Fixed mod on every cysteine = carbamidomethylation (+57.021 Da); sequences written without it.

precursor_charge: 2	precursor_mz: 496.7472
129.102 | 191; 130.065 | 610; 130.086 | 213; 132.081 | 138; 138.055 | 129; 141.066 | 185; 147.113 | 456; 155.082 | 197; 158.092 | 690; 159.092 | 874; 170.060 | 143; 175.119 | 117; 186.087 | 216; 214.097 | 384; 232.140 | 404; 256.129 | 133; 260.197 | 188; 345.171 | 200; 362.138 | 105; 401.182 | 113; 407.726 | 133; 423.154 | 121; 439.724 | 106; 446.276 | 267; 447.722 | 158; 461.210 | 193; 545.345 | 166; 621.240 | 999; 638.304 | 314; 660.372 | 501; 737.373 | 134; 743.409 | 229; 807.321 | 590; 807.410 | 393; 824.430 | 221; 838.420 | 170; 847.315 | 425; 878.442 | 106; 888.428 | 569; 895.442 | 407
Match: NAM(ox)DVWIK
Certainty: 99%
Chemical formula: C44H69N11O13S
Calculated monoisotopic mass: 991.4797 Da
Precursor error: +0.1 ppm
Share of listed intensity explained: 42%
Bond coverage: 7 of 7
Organism: Streptomyces albidoflavus
Precursor neutral mass: 991.480 Da
Order taken from the database: none
Labelled peaks: [(129.102, "y1-H2O"), (130.086, "y1-NH3"), (147.113, "y1"), (158.092, "a2"), (159.092, "imm. W"), (186.087, "b2"), (260.197, "y2"), (362.138, "M(ox)DV internal"), (401.182, "DVW internal"), (407.726, "y7-CH4SO 2+"), (439.724, "y7 2+"), (446.276, "y3"), (545.345, "y4"), (660.372, "y5"), (743.409, "y6-CH4SO"), (807.410, "y6"), (878.442, "y7")]

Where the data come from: Peptides were produced with trypsin as the protease. Recorded with HCD fragmentation (instrument: Orbitrap Exploris 480).